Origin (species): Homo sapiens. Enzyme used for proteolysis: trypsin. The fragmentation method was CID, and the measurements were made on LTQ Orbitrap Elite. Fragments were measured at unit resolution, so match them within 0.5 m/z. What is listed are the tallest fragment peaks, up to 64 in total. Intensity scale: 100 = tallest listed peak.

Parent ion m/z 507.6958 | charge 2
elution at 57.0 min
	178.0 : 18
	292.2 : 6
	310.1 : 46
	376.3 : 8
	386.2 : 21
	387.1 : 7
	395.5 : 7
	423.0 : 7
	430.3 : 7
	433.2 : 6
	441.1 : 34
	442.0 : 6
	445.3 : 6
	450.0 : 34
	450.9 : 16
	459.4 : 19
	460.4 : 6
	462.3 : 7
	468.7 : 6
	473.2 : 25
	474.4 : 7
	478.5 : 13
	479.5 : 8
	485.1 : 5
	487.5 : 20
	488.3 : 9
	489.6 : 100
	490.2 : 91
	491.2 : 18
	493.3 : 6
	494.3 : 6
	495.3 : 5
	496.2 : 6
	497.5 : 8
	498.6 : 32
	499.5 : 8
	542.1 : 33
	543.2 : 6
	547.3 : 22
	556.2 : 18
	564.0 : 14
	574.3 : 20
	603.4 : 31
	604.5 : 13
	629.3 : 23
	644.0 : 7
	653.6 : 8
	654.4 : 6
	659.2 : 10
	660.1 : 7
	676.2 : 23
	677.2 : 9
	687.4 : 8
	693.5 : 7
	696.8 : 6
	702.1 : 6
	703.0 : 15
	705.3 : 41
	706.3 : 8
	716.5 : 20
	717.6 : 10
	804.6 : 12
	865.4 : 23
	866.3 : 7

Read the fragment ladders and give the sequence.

Precursor record: m/z 507.6958 | charge 2+ | neutral mass 1013.377 Da.

Stepping through the y ions from the C-terminus, beginning from water plus a proton (19.018):
y2 310.1: +291.1 = possibly C(+57.02) + M, or K/Q + Y
y3 441.1: +131.0 = M
y4 542.1: +101.0 = T
y5 629.3: +87.2 = S
Last y ion to MH+: 385.1 = a gap, not read here

The b series is read from the N-terminus and starts from a proton (1.007):
b(n) 386.2: +385.2 = a gap, not read here
b(n) 473.2: +87.0 = S
b(n) 574.3: +101.1 = T
b(n) 705.3: +131.0 = M
b(n) 865.4: +160.1 = C(+57.02)
The whole peptide (MH+ - H2O) lies 131.0 above the last b ion, matching M

Combined: <385.2>STMC(cam)M. These steps give only the mass of each gap.

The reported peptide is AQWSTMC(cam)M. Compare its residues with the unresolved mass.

The gap of 385.2 is AQW, calculated 385.175.
Calculated mass 1013.377 Da; observed 1013.377 Da.

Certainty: near certain
Labelled peaks:
y2-H2O	292.2
y2	310.1
b3	386.2
b3 isotope	387.1
y3-H2O	423.0
y3	441.1
y3 isotope	442.0
b4	473.2
b4 isotope	474.4
p-H2O 2+	498.6
y4	542.1
y4 isotope	543.2
b5-H2O	556.2
b5	574.3
y5	629.3
b6-H2O	687.4
b6	705.3
b6 isotope	706.3
b7	865.4
b7 isotope	866.3